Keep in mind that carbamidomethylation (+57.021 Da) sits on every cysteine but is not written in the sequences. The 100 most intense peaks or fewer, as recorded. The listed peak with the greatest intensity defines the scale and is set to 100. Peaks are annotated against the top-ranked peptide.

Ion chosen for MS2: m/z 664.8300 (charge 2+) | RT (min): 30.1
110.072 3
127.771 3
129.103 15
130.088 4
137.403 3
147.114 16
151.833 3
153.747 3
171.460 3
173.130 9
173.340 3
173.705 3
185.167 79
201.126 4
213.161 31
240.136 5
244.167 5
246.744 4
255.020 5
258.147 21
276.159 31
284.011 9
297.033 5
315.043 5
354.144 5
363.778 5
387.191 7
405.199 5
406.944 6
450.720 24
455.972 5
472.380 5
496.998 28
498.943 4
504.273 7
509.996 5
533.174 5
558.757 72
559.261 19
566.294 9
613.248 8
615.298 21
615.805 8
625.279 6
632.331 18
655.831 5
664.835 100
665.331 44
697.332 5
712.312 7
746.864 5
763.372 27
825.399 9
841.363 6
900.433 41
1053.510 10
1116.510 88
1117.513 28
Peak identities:
  110.072 imm H
  129.103 y1-H2O
  130.088 y1-NH3
  147.114 y1
  173.130 int. IS-CO
  185.167 a2
  201.126 int. IS
  213.161 b2
  258.147 y2-H2O
  276.159 y2
  354.144 int. SEH
  387.191 y3-H2O
  405.199 y3
  450.720 y7²⁺
  504.273 y4
  558.757 y9²⁺
  559.261 y9²⁺ 13C
  566.294 b5
  615.298 y10²⁺
  615.805 y10²⁺ 13C
  632.331 y5
  655.831 precursor-H2O²⁺
  664.835 precursor²⁺
  665.331 precursor²⁺ 13C
  697.332 b6
  763.372 y6
  825.399 b7
  900.433 y7
  1053.510 b9
  1116.510 y9
  1117.513 y9 13C
Candidate sequences:
1) VISEHMQVEEK [0.90]
Chemical formula: C56H93N15O20S
Calculated monoisotopic mass: 1327.6442 Da
Backbone bonds with an ion: 9 of 10
Protein: Gasdermin-E (GSDME, O60443)
Location: 169-179
Taxon: Homo sapiens
Precursor neutral mass: 1327.645 Da
Residues the ladder does not order: S3-E4

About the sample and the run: The sample was obtained from Homo sapiens. Ions fragmented via HCD.